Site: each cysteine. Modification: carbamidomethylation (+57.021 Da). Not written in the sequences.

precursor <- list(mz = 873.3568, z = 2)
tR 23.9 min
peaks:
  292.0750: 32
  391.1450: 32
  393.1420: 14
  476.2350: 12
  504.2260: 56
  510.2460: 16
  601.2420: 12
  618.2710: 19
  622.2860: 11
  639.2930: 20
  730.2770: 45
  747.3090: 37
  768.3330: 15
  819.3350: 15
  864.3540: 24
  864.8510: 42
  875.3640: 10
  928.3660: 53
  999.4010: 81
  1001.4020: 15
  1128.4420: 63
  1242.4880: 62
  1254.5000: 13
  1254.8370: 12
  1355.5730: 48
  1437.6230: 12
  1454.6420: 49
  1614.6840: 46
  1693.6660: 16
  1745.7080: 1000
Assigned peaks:
1745.7080 p
999.4010 y8
1128.4420 y9
1242.4880 y10
504.2260 b4
928.3660 y7
1454.6420 y12
1355.5730 y11
1614.6840 y13
730.2770 b6-NH3
864.8510 p-NH3^2
747.3090 b6
292.0750 b2
391.1450 b3
864.3540 p-H2O^2
639.2930 y5
618.2710 b5
510.2460 y4
768.3330 y6
601.2420 b5-NH3
476.2350 a4
1437.6230 y12-NH3
Candidates:
  MCVLNEACEEEAYK (prob. 0.99)
PTMs: only the fixed ones
Mass error: -6.6 ppm
Intensity explained: 94%
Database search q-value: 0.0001
Protein: 40S ribosomal protein S12 (PDIGIT_LOCUS6139, A0A9W4UF03)
Protein's organism: Periconia digitata
Termini: one end was not made by the enzyme
Residues whose order the peaks leave open: E11-K14

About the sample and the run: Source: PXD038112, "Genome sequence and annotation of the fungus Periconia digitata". The specimen is from Periconia digitata. The sample: strain: Y3 (CNCM I-4278); material: mycelium. For digestion, trypsin was used. Spectrometer: timsTOF Pro.